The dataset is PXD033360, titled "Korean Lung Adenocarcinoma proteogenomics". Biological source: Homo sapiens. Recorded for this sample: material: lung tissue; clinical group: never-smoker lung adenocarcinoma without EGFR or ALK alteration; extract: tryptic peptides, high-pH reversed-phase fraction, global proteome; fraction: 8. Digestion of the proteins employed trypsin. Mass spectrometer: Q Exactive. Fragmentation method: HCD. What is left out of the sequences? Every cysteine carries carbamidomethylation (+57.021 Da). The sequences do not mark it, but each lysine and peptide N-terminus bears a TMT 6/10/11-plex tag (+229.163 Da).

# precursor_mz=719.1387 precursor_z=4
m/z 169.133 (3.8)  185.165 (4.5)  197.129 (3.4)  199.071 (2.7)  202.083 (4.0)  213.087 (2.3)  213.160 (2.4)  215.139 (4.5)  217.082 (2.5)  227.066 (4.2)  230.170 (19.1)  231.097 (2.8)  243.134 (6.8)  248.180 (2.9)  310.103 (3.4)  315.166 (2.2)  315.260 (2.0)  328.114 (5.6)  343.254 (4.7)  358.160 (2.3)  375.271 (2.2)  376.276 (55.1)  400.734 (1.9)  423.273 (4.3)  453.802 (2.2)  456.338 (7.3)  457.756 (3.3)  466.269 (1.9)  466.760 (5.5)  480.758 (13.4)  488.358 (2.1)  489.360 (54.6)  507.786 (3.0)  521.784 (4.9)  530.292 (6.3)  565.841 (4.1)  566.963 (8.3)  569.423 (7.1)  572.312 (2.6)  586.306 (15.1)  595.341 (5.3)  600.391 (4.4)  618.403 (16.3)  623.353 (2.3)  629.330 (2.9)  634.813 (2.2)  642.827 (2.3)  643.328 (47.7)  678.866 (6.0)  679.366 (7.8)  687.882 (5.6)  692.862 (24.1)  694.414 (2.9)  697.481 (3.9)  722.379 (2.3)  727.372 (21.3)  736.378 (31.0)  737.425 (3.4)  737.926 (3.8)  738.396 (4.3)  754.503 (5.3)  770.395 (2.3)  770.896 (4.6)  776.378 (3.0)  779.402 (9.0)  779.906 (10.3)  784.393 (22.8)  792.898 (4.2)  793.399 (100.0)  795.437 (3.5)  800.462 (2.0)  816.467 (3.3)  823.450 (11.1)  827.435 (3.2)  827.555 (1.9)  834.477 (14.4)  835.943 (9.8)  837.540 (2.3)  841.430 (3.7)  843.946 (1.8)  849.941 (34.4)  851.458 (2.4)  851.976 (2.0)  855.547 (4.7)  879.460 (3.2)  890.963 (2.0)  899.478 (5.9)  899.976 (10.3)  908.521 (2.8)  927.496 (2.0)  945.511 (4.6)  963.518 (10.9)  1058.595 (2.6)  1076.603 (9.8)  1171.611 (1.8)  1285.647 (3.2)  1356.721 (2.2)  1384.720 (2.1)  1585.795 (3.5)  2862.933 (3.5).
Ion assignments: 185.165: LV-CO internal | 199.071: DT-H2O internal | 202.083: SN internal | 213.087: TE-H2O internal | 213.160: LV internal | 215.139: IE-CO internal | 217.082: DT internal | 230.170: intact tag | 231.097: TE internal | 243.134: IE internal | 315.166: SNL internal | 358.160: IED internal | 376.276: y_1 | 400.734: b_4++ | 457.756: b_5++ | 489.360: y_2 | 521.784: b_6++ | 530.292: y_7-NH3++ | 586.306: b_7++ | 600.391: y_3-H2O | 618.403: y_3 | 634.813: b_8-NH3++ | 643.328: b_8++ | 692.862: b_9++ | 727.372: b_10-H2O++ | 736.378: b_10++ | 784.393: b_11-H2O++ | 793.399: b_11++ | 800.462: b_4 | 816.467: y_5-H2O | 834.477: y_5 | 841.430: b_12-NH3++ | 849.941: b_12++ | 851.976: y_13++ | 890.963: b_13-NH3++ | 899.478: b_13++ | 899.976: b_13++ 13C | 945.511: y_6-H2O | 963.518: y_6 | 1058.595: y_7-H2O | 1076.603: y_7 | 1171.611: b_7 | 1285.647: b_8 | 1356.721: a_9 | 1384.720: b_9 | 1585.795: b_11
Top hit: WRVENQENVSNLVIEDTELK
Conf.: 0.99
Modified residues: only the fixed ones
Molecular formula: C120[13C]8H207N31[15N]2O41
Calculated mass: 2872.5336 Da
Precursor mass error: -2.8 ppm
Bonds covered: 15 of 19
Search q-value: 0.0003
From protein: Adenylyl cyclase-associated protein 1 (CAP1, Q01518)
Organism: Homo sapiens
Residues the ladder does not order: W1-E4, D16-T17